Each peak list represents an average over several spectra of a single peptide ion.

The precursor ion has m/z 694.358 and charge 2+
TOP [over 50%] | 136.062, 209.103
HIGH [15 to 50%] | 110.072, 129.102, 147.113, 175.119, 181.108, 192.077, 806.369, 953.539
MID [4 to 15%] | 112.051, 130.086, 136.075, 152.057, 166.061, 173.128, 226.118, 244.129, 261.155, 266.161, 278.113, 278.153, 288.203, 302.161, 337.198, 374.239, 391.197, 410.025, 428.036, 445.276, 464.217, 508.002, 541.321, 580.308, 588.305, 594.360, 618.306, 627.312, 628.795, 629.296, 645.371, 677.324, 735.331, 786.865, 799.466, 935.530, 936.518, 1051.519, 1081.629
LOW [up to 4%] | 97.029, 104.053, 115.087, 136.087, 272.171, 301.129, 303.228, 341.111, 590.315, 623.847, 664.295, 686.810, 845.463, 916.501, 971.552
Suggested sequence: AHKPGS(+79.97)ATIALNK (prob. 0.55); or AHKPGSAT(+79.97)IALNK (prob. 0.45)
The site of the modification is ambiguous.
Source protein: SsrA-binding protein (smpB, P0A832)
What each peak is, assuming the first: 209.103: b(2); 129.102: y(1)-H2O; 953.539: y(10)-H3PO4; 110.072: immonium H; 147.113: y(1); 181.108: a(2); 337.198: b(3); 261.155: y(2); 130.086: y(1)-NH3; 445.276: y(4); 1051.519: y(10); 266.161: HK internal; 799.466: y(8)-H3PO4; 1081.629: y(11)-H3PO4; 645.371: precursor-H3PO4(2+); 374.239: y(3); 244.129: y(2)-NH3; 590.315: y(11)(2+); 845.463: b(9)-H3PO4; 916.501: b(10)-H3PO4

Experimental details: Biological source: Escherichia coli. Precursor fragmentation: HCD.